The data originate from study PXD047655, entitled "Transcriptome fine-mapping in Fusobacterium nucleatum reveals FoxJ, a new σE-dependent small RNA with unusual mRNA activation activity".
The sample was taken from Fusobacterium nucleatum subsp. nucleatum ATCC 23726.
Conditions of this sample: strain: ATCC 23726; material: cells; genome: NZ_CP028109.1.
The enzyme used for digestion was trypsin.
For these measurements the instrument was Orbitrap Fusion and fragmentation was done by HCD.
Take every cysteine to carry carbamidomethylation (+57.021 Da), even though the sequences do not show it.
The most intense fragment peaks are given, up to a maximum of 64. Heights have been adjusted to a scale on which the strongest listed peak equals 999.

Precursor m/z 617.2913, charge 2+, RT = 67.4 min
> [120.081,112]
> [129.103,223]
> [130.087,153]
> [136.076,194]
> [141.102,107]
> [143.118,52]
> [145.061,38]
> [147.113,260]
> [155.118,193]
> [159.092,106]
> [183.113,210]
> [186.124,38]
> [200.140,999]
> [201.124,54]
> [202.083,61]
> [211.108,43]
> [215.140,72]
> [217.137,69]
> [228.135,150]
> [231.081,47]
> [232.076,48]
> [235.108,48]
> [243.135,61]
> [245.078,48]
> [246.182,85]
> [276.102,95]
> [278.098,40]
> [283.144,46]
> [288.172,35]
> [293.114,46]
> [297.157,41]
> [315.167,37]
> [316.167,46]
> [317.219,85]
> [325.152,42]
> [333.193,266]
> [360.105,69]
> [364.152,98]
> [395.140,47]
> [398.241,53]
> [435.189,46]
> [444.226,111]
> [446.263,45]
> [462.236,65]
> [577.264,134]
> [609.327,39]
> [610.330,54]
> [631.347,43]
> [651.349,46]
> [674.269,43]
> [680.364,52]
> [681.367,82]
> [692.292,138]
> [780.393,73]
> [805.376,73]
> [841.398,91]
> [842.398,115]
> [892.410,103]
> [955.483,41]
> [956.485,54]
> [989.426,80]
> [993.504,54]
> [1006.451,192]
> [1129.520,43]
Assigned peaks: 147.11 y1, 333.19 y2, 462.24 y3, 577.26 y4, 692.29 y5, 805.38 y6, 892.41 y7, 1006.45 y8, 228.14 b2, 129.10 y1-H2O, 130.09 y1-NH3, 316.17 y2-NH3, 444.23 y3-H2O, 989.43 y8-NH3, 211.11 b2-NH3, 325.15 b3-NH3, 200.14 a2, 183.11 int(SL-H2O), 201.12 int(SL), 202.08 int(NS), 245.08 int(DE), 297.16 int(INS-H2O), 315.17 int(INS), 360.11 int(DDE), 159.09 immonium W
Peptide candidates: {"NINSLDDEWK": "99%"}
PTMs: none
Formula: C53H80N14O20
Monoisotopic mass: 1232.5673 Da
Intensity explained: 58%
Bonds covered: 8 of 9
Source protein: Oxidoreductase, short chain dehydrogenase/reductase family protein (sdh2, D5RB91)
Species: Fusobacterium nucleatum
Order taken from the database: N1-I2